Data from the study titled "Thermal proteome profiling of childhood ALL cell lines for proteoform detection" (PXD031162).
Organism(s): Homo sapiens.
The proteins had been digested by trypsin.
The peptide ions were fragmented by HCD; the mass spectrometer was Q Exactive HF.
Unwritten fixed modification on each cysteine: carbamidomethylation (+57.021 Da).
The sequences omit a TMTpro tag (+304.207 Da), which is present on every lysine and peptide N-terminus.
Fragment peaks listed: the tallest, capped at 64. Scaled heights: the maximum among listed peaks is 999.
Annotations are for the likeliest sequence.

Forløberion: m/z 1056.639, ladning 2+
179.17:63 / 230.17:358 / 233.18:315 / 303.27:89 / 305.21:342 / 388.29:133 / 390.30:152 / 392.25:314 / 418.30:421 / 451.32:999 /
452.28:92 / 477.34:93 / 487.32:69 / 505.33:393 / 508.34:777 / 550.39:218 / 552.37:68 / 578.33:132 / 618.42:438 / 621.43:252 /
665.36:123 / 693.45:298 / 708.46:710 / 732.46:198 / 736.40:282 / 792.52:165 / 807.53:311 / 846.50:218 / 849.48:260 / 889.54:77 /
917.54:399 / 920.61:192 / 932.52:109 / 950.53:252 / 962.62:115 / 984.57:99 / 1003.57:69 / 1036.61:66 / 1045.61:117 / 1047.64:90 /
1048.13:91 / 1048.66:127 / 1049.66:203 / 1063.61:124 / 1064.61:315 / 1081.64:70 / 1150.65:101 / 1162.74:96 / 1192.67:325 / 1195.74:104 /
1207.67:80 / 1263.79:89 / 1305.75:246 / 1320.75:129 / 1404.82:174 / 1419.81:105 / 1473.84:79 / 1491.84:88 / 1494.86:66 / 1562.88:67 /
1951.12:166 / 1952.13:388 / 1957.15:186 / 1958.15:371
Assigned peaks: y1 451.32 | y2 508.34 | y3 621.43 | y4 708.46 | y5 807.53 | y6 920.61 | y8 1195.74 | y11 1494.86 | b1 392.25 | b2 505.33 | b3 618.42 | b4 732.46 | b5 846.50 | b6 917.54 | b7 1064.61 | b8 1192.67 | b9 1305.75 | b10 1404.82 | b11 1491.84 | b2-H2O 487.32 | b11-H2O 1473.84 | a2 477.34 | a6 889.54 | a7 1036.61 | prec-H2O++ 1047.64 | prec-NH3++ 1048.13 | whole tag 305.21
Assignment: SLINNAFQLVSIGK (almost certain)
Modifications: only the fixed ones; Explained intensity: 54%; Protein match: Endoplasmic reticulum aminopeptidase 1 (ERAP1, Q9NZ08); Residues: 638-651; Protein's organism: Homo sapiens; Observed mass: 2111.263 Da; Termini: one end was not made by the enzyme; Stretches of unproven order: none